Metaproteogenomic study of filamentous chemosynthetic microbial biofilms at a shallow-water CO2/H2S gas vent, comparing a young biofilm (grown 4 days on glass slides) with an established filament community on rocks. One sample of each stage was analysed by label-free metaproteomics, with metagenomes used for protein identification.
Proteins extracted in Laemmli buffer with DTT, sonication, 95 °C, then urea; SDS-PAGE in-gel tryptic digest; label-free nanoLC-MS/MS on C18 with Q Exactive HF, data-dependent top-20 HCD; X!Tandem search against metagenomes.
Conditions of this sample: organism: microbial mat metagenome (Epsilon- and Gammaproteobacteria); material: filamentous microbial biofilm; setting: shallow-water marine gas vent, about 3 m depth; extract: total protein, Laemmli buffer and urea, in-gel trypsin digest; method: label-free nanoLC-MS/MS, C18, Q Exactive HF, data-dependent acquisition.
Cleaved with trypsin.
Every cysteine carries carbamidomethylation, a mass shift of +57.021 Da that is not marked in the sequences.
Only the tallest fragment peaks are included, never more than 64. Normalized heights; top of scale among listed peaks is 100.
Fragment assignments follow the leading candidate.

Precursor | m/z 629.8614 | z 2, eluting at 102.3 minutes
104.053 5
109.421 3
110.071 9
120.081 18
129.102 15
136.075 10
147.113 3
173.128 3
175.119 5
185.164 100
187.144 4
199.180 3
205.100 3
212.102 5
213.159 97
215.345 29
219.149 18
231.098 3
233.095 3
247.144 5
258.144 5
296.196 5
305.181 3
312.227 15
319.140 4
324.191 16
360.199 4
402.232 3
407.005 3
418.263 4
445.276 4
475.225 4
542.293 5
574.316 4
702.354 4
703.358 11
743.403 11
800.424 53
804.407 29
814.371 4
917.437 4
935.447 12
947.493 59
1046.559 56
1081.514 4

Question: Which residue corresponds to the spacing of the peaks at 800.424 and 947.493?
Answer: The gap is 147.069, which matches phenylalanine (F), residue mass 147.068.

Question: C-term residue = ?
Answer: K, that is, lysine.

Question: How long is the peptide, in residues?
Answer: It has 12 residues.

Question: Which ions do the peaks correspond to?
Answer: 120.081: immonium F; 129.102: y1-H2O; 147.113: y1; 185.164: a2; 212.102: int NP; 213.159: b2; 219.149: int VF-CO; 247.144: int VF; 305.181: y3; 312.227: b3; 319.140: int FGN; 418.263: y4; 743.403: y7; 800.424: y8; 947.493: y9; 1046.559: y10

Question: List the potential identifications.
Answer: VIVFGNPNLGTK
Certainty: near certain

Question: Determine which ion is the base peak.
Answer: The ion a2 accounts for m/z 185.164: the first 2 residues (VI), charge 1+, minus CO.

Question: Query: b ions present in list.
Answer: b2 and b3.

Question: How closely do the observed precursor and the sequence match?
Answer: Using the theoretical m/z of 629.8613, one obtains an error of +0.1 ppm.

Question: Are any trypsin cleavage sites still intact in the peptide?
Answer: No missed cleavages.